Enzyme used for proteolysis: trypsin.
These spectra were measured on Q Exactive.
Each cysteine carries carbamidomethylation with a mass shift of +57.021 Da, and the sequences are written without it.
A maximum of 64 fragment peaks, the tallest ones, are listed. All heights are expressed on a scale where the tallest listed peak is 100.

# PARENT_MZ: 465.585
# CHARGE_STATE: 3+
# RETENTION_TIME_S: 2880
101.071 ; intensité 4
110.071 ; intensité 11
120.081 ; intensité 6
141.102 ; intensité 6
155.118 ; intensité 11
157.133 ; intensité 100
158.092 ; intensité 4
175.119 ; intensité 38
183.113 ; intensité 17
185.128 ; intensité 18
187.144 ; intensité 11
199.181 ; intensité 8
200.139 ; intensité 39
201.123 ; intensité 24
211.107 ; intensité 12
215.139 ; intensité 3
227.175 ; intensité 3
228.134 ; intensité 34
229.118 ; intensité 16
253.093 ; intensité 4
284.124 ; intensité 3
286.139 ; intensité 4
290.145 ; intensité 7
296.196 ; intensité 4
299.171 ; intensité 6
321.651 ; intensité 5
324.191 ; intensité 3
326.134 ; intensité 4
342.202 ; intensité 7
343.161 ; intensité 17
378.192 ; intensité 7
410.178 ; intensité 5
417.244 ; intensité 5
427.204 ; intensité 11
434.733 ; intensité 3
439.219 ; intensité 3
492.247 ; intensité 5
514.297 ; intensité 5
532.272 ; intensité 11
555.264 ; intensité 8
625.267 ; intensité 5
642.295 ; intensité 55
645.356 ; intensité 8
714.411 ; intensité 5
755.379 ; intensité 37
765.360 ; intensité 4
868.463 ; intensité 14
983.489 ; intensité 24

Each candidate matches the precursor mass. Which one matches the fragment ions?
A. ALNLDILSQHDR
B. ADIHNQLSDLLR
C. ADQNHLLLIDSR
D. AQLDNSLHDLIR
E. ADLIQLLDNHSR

Candidate A. The b and y ion matches total 14 for A, 1 for B, 1 for C, 1 for D and 1 for E.

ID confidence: 99%
Ions assigned: imm(Q) = 101.071, imm(H) = 110.071, a2 = 157.133, y1-NH3 = 158.092, y1 = 175.119, LS-H2O internal = 183.113, b2 = 185.128, IL-CO internal = 199.181, LN-CO internal = 200.139, LS internal = 201.123, IL internal = 227.175, LN internal = 228.134, LD internal = 229.118, HD internal = 253.093, y2 = 290.145, b3 = 299.171, y5++ = 321.651, LDI internal = 342.202, NLD internal = 343.161, y6++ = 378.192, y3-NH3 = 410.178, y3 = 427.204, y7++ = 434.733, y8++ = 492.247, y4 = 555.264, y5-NH3 = 625.267, y5 = 642.295, y6 = 755.379, y7 = 868.463, y8 = 983.489